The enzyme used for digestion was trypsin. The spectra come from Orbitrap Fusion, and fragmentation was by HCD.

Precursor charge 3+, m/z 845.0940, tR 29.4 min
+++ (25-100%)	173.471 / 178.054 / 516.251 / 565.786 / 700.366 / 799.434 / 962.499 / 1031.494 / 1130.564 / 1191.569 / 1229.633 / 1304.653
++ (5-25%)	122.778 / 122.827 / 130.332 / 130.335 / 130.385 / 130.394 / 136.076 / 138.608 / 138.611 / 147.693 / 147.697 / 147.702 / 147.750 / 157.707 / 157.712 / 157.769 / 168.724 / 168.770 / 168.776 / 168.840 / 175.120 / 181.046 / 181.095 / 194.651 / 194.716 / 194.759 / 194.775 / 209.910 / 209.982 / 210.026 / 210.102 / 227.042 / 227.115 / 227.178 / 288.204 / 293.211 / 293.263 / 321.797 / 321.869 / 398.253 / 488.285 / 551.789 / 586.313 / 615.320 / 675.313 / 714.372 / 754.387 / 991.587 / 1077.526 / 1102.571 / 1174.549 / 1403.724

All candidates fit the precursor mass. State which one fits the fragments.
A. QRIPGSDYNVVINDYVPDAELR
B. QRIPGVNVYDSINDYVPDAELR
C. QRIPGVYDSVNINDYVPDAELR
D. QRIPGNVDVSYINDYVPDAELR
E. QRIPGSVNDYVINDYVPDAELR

Answer: A
Matched ions (b and y): 18 for A, 12 for B, 12 for C, 12 for D and 15 for E.

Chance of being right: 0.99
Peak assignments:
immonium Y 136.076
y1 175.120
y2 288.204
b3 398.253
y4 488.285
b9 2+ 516.251
b10 2+ 565.786
b11 2+ 615.320
y6 700.366
b7 754.387
y7 799.434
y8 962.499
b9 1031.494
y9 1077.526
a10 1102.571
b10 1130.564
y10-NH3 1174.549
y10 1191.569
b11 1229.633
y11 1304.653
y12 1403.724